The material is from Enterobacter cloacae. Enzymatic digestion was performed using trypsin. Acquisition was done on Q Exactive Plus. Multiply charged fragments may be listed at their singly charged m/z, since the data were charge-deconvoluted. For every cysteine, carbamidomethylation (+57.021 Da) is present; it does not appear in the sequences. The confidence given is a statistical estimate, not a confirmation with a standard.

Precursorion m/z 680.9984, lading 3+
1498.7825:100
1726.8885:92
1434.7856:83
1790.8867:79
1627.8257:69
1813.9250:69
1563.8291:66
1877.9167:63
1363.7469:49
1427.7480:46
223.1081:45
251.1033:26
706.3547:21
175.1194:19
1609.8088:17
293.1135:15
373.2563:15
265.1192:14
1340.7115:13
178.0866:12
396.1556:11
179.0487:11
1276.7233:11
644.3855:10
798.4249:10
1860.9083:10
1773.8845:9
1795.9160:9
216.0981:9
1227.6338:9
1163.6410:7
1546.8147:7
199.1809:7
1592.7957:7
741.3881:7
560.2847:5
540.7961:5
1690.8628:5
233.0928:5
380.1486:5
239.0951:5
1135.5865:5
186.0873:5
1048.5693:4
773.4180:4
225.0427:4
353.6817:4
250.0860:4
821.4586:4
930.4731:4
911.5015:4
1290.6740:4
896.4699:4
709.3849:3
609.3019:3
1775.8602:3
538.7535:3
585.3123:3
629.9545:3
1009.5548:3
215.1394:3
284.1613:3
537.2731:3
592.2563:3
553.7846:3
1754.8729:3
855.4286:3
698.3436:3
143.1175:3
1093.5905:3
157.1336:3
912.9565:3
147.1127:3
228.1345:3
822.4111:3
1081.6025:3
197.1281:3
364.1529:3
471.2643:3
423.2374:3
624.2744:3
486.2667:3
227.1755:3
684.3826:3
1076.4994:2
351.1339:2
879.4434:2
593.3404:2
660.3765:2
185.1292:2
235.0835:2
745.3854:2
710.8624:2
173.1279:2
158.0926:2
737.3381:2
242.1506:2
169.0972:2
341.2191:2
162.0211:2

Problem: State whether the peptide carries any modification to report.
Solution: Yes: oxidation on M8.

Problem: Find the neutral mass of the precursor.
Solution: 2039.973 Da, where the mass equals 3 times (m/z − 1.00728).

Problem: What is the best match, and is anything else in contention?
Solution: YSYEASLM[Oxidation]ALHDRDVVR
ID confidence: 99%
Alternatives: none

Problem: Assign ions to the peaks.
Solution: 157.1336 AL-CO internal; 158.0926 y1-NH3; 175.1194 y1; 185.1292 AL internal; 223.1081 a2; 233.0928 b2-H2O; 251.1033 b2; 265.1192 YE-CO internal; 293.1135 YE internal; 364.1529 YEA internal; 373.2563 y3; 380.1486 SYE internal; 396.1556 b3-H2O; 540.7961 y9++; 644.3855 y5; 879.4434 y7-NH3; 896.4699 y7; 1009.5548 y8; 1227.6338 y10; 1340.7115 y11; 1363.7469 y12-CH4SO; 1427.7480 y12; 1434.7856 y13-CH4SO; 1498.7825 y13; 1563.8291 y14-CH4SO; 1609.8088 y14-H2O; 1627.8257 y14; 1726.8885 y15-CH4SO; 1790.8867 y15; 1813.9250 y16-CH4SO; 1860.9083 y16-NH3; 1877.9167 y16

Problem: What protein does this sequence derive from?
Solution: Formate acetyltransferase (pflB, A0A156SJI7), residues 505 to 521.

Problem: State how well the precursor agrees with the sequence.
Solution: The calculated m/z equals 680.9984; accordingly, the error equals -0.1 ppm.

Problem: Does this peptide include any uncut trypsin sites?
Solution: The enzyme failed to cut after R13, giving a count of 1.

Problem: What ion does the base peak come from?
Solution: What appears at m/z 1498.7825 is y13, namely the last 13 residues (ASLMALHDRDVVR), charge 1+.